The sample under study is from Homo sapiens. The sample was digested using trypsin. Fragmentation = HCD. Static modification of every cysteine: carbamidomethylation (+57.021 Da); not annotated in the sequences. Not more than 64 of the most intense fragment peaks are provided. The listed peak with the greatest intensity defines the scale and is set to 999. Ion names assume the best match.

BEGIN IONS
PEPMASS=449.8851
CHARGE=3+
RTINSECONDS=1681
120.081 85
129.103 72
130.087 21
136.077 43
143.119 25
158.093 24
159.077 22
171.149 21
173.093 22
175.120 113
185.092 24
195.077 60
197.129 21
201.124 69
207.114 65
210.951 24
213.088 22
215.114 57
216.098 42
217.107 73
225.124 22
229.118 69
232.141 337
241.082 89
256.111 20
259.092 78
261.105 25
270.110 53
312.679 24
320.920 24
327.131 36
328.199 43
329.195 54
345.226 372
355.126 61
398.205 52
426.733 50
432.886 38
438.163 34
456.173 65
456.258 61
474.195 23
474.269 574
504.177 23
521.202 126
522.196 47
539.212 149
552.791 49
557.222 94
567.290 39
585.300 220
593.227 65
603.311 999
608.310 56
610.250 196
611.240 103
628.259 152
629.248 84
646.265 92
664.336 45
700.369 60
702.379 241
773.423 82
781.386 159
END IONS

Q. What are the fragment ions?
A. [(175.120, "y1"), (232.141, "y2"), (345.226, "y3"), (474.269, "y4"), (603.311, "y5"), (702.379, "y6"), (773.423, "y7"), (259.092, "b2"), (646.265, "b6"), (158.093, "y1-NH3"), (215.114, "y2-NH3"), (328.199, "y3-NH3"), (456.258, "y4-H2O"), (585.300, "y5-H2O"), (241.082, "b2-H2O"), (355.126, "b3-H2O"), (456.173, "b4-H2O"), (557.222, "b5-H2O"), (628.259, "b6-H2O"), (629.248, "b6-NH3"), (173.093, "int. TA"), (201.124, "int. VE-CO"), (216.098, "int. NT"), (229.118, "int. VE")]

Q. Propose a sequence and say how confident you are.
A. EENTTAVEEIGR
ID confidence: confident, 99%
Next best: n/a

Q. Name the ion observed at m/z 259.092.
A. The peak at m/z 259.092 is assigned to b2, which represents the first 2 residues (EE), charge 1+.

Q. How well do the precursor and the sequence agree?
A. That is an error of +1.5 ppm, since the calculated m/z is 449.8844.

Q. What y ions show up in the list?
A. y1, y2, y3, y4, y5, y6 and y7.

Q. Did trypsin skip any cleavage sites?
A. The peptide contains none.